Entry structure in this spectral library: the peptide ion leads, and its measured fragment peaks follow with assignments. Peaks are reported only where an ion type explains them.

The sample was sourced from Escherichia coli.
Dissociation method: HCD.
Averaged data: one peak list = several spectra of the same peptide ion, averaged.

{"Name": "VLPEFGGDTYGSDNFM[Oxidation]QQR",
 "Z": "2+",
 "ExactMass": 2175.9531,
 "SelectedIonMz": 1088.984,
 "mz": [175.119, 185.166, 213.159, 303.177, 374.171, 431.232, 514.276, 578.271, 603.240, 775.384, 776.378, 839.376, 950.914, 954.412, 973.894, 974.398, 982.909, 1034.465, 1041.444, 1098.465, 1197.522, 1261.533, 1298.576, 1299.576, 1362.591, 1470.630, 1527.630, 1528.649, 1534.610, 1591.652, 1592.632, 1674.703, 1738.682],
 "RelativeIntensity": [252, 263, 173, 166, 515, 236, 157, 195, 567, 334, 196, 453, 416, 212, 206, 333, 855, 680, 229, 1000, 385, 442, 448, 465, 369, 328, 572, 598, 212, 411, 369, 572, 252],
 "annotation": ["y1+", "a2+", "b2+", "y2+", "int PEF", "y3+", "y4-CH4SO+", "y4+", "int PEFGGD", "y6-CH4SO+", "y6-CH4SO+ 13C", "y6+", "y17-CH4SO++", "y7+", "y17-H2O++", "y17-NH3++", "y17++", "y9-CH4SO+", "y8+", "y9+", "y10-CH4SO+", "y10+", "y11-CH4SO+", "y11-CH4SO+ 13C", "y11+", "y13-CH4SO+", "y14-CH4SO+", "y14-CH4SO+ 13C", "y13+", "y14+", "y14+ 13C", "y15-CH4SO+", "y15+"]}
Match probability: 99%